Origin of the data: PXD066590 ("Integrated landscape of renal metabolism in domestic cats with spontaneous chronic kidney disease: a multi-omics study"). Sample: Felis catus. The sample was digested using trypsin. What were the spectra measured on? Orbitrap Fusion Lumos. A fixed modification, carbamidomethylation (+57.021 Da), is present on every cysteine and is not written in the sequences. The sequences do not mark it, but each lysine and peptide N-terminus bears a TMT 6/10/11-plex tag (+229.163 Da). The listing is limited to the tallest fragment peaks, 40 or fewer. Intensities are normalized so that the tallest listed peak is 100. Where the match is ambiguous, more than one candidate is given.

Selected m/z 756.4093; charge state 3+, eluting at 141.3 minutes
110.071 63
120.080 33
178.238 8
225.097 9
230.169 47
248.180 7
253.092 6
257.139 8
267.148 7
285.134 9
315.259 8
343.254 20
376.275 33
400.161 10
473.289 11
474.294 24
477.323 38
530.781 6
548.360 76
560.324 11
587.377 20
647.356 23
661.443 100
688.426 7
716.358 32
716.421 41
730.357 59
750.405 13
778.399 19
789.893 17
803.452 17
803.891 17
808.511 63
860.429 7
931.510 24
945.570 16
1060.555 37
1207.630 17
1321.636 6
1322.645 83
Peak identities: y4 = 661.443; b9 = 1322.645; y3 = 548.360; imm H = 110.071; y5 = 808.511; b10^2 = 730.357; cleaved tag = 230.169; b4 = 716.421; y2 = 477.323; b7 = 1060.555; y1 = 376.275; imm F = 120.080; b6 = 931.510; b2 = 474.294; b3 = 587.377; b1 = 343.254; b11^2 = 803.891; b5 = 803.452; b8 = 1207.630; y6 = 945.570; p-H2O^3 = 750.405; y6^2 = 473.289; FDH internal = 400.161; HF internal = 285.134; DH-CO internal = 225.097; HF-CO internal = 257.139; a1 = 315.259; a4 = 688.426; b12^2 = 860.429; DH internal = 253.092
Peptide matches:
1. LMLESQEFDHFLATK (prob. 99%)
Modifications: only the fixed ones
Monoisotopic mass: 2266.2073 Da
Precursor mass error: -0.6 ppm
Intensity explained: 87%
Backbone bonds with an ion: 14 of 14
Protein's organism: Felis catus
Observed mass: 2266.206 Da
Stretches of unproven order: none